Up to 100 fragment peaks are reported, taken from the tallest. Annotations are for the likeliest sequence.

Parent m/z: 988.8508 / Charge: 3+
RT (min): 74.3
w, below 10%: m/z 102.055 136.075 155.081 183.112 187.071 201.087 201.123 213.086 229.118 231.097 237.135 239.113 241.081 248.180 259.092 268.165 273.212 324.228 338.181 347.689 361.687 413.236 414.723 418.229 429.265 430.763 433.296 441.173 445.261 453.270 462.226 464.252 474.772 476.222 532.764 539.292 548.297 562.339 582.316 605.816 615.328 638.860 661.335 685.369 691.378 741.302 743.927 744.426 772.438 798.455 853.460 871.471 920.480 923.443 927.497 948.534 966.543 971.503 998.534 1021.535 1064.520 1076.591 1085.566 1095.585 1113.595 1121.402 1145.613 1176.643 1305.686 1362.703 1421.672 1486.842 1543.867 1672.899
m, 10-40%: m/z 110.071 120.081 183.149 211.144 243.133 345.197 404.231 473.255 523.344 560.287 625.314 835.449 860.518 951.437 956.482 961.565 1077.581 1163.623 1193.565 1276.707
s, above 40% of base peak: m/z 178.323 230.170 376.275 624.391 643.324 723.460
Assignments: 102.055 imm(E); 110.071 imm(H); 120.081 imm(F); 155.081 internal GP; 183.112 internal LS-H2O; 183.149 internal PI-CO; 187.071 internal EG; 201.123 internal LS; 211.144 internal PI; 229.118 internal EV; 230.170 intact tag; 237.135 internal HV; 239.113 internal TH; 243.133 internal IE; 268.165 internal GPL; 324.228 internal PII; 338.181 internal THV; 345.197 b1; 376.275 y1; 430.763 y5^2; 441.173 internal SDTH; 445.261 a2; 453.270 internal PIIE; 473.255 b2; 523.344 y2; 560.287 b3; 582.316 y8^2; 624.391 y3; 638.860 y9^2; 643.324 b4-H3PO4; 723.460 y4; 741.302 b4; 743.927 y11^2; 744.426 y11^2 isotope; 772.438 y12^2; 853.460 b6-H3PO4; 860.518 y5; 923.443 a6; 951.437 b6; 961.565 y6; 966.543 b7-H3PO4; 1064.520 b7; 1076.591 y7; 1095.585 b8-H3PO4; 1145.613 y8-H2O; 1163.623 y8; 1193.565 b8; 1276.707 y9; 1421.672 b10; 1486.842 y11; 1543.867 y12; 1672.899 y13
Best hit: (tmt)-DQST(ph)PIIEVEGPLLSDTHVTFK(tmt)
Confidence: very strong
Competing matches: n/a
PTMs: a TMT 6/10/11-plex tag on the N-terminus, phosphorylation on T4 and a TMT 6/10/11-plex tag on K22
Molecular formula: C124[13C]8H213N28[15N]2O44P
Calculated monoisotopic mass: 2963.5299 Da
Error: +0.2 ppm
Share of listed intensity explained: 69%
Backbone bonds with an ion: 19 of 21
Source protein: Nuclear receptor subfamily 2 group C member 2 (Nr2c2, P49117)
Residues: 349-370
Measured neutral mass: 2963.531 Da

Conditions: Origin (species): Mus musculus. The sample: strain: C57BL/6J; material: quadriceps muscle; extract: TiO2 phosphopeptide enrichment (acetyl-lysine flow-through); sex: female; mixed groups: young, aged, aged + Corylin, pooled reference. The proteins underwent trypsin digestion. The instrument was Orbitrap Fusion Lumos.